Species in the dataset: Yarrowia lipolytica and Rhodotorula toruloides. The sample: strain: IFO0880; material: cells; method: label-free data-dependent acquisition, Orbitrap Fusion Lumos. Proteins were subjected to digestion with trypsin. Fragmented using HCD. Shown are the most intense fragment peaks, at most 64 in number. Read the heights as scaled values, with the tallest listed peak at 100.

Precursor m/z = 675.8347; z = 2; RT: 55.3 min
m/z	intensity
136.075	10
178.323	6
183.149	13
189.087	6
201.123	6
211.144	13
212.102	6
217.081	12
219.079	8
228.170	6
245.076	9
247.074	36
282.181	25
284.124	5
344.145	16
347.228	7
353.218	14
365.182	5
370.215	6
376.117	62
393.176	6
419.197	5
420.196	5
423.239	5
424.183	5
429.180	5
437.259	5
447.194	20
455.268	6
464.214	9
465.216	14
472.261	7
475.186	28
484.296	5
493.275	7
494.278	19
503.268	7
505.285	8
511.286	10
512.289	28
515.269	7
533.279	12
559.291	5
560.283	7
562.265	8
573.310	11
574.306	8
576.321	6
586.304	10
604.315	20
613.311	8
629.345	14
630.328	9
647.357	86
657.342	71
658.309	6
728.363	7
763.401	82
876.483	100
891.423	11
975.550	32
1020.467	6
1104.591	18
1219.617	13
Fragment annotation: 347.228: y3, 763.401: y7, 876.483: y8, 975.550: y9, 1104.591: y10, 1219.617: y11, 247.074: b2, 376.117: b3, 475.186: b4, 228.170: y2-H2O, 219.079: a2, 344.145: int. DEV
Shortlist: {"MDEVISPTMTVK": "secure"}
Modifications: none | Elemental formula: C57H99N13O20S2 | Calculated mass: 1349.6571 Da | Precursor mass error: -1.6 ppm | Matched intensity: 39% | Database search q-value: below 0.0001 | Order taken from the database: S6-M9, T10-K12